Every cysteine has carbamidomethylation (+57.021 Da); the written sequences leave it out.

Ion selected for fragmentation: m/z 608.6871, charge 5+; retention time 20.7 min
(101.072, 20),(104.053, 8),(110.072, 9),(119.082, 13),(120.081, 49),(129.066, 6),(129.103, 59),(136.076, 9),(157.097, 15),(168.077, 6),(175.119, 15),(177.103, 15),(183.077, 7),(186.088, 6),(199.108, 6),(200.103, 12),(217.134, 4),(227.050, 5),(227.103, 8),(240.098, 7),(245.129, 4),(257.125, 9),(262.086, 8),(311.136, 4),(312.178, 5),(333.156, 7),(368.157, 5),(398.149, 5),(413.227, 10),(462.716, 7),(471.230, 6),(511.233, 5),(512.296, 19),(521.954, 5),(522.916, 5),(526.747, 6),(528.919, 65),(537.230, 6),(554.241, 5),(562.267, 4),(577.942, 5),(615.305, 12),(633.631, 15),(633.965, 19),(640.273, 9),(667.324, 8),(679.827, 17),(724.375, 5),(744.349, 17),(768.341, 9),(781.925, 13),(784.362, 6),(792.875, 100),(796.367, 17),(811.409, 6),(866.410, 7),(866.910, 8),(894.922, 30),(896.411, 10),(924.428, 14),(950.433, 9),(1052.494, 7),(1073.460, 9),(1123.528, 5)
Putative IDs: {"GVMEHLEQQAQGFPEEFRDSPDVTHR": "99%"}
Modified residues: none | Formula: C130H195N39O44S | Mass error: +1.7 ppm | Observed mass: 3038.399 Da | Order not shown by the fragments: G1-V2, M3-H5, F17-D19, P21-D22
What each peak is:
175.119  y1
312.178  y2
413.227  y3
512.296  y4
724.375  y6
811.409  y7
615.305  y10++
679.827  y11++
744.349  y12++
792.875  y13++
528.919  y13+++
866.410  y14++
577.942  y14+++
894.922  y15++
157.097  b2
554.241  b5
667.324  b6
796.367  b7
924.428  b8
462.716  b8++
1052.494  b9
526.747  b9++
1123.528  b10
562.267  b10++
784.362  y13-NH3++
950.433  y16-NH3++
129.103  a2
186.088  internal QG
199.108  internal PE-CO
200.103  internal QA
217.134  internal FP-CO
227.103  internal PE
245.129  internal FP
257.125  internal QQ
333.156  internal QGF
398.149  internal MEH
511.233  internal MEHL
101.072  imm. Q
104.053  imm. M
110.072  imm. H
120.081  imm. F
866.910  y14++ M+1

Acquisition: Proteins were subjected to digestion with trypsin. The mass spectrometer used for acquisition was Q Exactive Plus.